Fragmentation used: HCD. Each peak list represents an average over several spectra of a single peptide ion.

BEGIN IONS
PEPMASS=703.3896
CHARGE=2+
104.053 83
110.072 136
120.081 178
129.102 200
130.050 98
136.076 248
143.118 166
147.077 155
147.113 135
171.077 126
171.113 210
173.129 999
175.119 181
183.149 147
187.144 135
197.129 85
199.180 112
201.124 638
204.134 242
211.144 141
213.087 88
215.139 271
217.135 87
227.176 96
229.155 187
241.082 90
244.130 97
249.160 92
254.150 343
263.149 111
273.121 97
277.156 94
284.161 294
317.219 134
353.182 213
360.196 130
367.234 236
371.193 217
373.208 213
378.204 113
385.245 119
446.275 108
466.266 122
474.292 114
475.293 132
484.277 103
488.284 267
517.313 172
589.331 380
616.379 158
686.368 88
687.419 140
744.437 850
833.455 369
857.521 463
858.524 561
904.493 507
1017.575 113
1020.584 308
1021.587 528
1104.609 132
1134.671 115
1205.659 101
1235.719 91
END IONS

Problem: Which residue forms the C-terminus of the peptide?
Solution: K (lysine).

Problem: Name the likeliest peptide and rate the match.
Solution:
#1 SLTSLAMLTGNLGK	99%

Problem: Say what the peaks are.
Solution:
| m/z | ion |
|---|---|
| 104.053 | M immonium |
| 129.102 | y1-H2O |
| 147.113 | y1 |
| 173.129 | a2 |
| 201.124 | b2 |
| 204.134 | y2 |
| 273.121 | internal TGN |
| 284.161 | b3-H2O |
| 317.219 | y3 |
| 371.193 | b4-H2O |
| 373.208 | internal TSLA |
| 484.277 | b5-H2O |
| 488.284 | y5 |
| 589.331 | y6 |
| 833.455 | y8 |
| 904.493 | y9 |
| 1017.575 | y10 |
| 1104.609 | y11 |
| 1205.659 | y12 |

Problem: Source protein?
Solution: Formate dehydrogenase H (fdhF, P07658), residues 311 to 324.

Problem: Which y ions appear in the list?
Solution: y1, y2, y3, y5, y6, y8, y9, y10, y11 and y12.

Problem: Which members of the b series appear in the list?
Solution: b2.